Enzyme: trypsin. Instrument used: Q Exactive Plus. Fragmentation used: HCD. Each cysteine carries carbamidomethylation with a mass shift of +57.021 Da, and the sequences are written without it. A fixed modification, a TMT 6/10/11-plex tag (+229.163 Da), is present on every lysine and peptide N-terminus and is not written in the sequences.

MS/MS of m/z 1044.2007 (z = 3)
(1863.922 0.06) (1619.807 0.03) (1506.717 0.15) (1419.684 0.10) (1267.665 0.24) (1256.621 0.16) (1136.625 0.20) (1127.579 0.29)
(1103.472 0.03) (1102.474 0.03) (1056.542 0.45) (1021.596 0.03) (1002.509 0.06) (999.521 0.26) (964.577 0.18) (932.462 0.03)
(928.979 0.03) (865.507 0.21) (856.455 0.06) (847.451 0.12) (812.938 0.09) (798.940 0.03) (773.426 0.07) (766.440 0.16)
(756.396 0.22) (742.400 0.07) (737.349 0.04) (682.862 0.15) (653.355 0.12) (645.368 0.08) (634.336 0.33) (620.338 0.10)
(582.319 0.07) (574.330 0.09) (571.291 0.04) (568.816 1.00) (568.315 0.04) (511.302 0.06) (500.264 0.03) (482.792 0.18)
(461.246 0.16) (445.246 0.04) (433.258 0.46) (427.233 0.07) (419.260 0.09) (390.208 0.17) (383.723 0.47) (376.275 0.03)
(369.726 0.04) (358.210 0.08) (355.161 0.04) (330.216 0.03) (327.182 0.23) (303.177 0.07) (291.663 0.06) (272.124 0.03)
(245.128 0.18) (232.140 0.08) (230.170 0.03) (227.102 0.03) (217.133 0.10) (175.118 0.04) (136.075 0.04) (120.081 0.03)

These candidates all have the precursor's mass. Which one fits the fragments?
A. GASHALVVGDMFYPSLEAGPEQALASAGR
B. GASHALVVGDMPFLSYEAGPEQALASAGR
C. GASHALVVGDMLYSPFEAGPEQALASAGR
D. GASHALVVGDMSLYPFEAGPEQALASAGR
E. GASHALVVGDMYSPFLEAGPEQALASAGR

Option B.

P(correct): 0.99
Identified fragments:
mz,ion
175.12,y1 +R
232.14,y2 +G
303.18,y3 +A
390.21,y4 +S
461.25,y5 +A
574.33,y6 +L
645.37,y7 +A
773.43,y8 +Q
999.52,y10 +PE
500.26,y10 2+
1056.54,y11 +G
1127.58,y12 +A
1256.62,y13 +E
1419.68,y14 +Y
1506.72,y15 +S
1619.81,y16 +L
1863.92,y18 +PF
932.46,y18 2+
582.32,b4
291.66,b4 2+
653.36,b5 +A
327.18,b5 2+
766.44,b6 +L
383.72,b6 2+
865.51,b7 +V
433.26,b7 2+
964.58,b8 +V
482.79,b8 2+
1021.60,b9 +G
511.30,b9 2+
1136.63,b10 +D
568.82,b10 2+
1267.67,b11 +M
634.34,b11 2+
682.86,b12 2+ +P
756.40,b13 2+ +F
812.94,b14 2+ +L
856.46,b15 2+ +S
1002.51,b17 2+ +YE
847.45,b15-H2O 2+
928.98,b16-H2O 2+
217.13,int. PF-CO
227.10,int. PE
245.13,int. PF
272.12,int. VGD
355.16,int. PEQ
358.21,int. PFL
445.25,int. PFLS
737.35,int. PFLSYE
120.08,imm. F
136.08,imm. Y
230.17,tag ion